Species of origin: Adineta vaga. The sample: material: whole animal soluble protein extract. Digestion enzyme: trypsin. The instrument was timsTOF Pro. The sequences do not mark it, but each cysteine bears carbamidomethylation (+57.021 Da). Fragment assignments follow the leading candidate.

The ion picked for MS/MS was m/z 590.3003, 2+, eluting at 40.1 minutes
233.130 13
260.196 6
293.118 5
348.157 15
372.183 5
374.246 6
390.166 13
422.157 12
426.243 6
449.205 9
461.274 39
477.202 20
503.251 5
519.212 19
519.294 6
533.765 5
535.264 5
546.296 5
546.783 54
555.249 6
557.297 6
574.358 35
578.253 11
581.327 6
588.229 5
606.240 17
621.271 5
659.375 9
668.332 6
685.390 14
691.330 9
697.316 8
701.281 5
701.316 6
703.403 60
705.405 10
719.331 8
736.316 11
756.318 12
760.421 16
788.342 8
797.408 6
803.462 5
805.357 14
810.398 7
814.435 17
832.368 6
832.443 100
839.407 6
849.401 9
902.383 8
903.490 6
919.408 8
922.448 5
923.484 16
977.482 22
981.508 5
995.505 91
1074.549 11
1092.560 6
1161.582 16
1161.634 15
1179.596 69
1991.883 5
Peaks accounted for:
| m/z | ion |
|---|---|
| 260.196 | y2 |
| 374.246 | y3 |
| 461.274 | y4 |
| 574.358 | y5 |
| 703.403 | y6 |
| 832.443 | y7 |
| 995.505 | y8 |
| 1092.560 | y9 |
| 546.783 | y9(2+) |
| 348.157 | b3 |
| 477.202 | b4 |
| 606.240 | b5 |
| 719.331 | b6 |
| 685.390 | y6-18 |
| 814.435 | y7-18 |
| 977.482 | y8-18 |
| 1074.549 | y9-18 |
| 588.229 | b5-18 |
| 701.316 | b6-18 |
| 788.342 | b7-18 |
| 902.383 | b8-18 |
| 449.205 | a4 |
| 691.330 | a6 |
| 1179.596 | precursor |
| 390.166 | int PYE |
| 422.157 | int YEE |
| 519.212 | int PYEE |
Best candidate: SPYEEISNLK, 99%
Mods: none
Chemical formula: C52H82N12O19
Monoisotopic mass: 1178.5819 Da
Error: +3.5 ppm
Backbone bonds with an ion: 8 of 9
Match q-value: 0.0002
Measured neutral mass: 1178.586 Da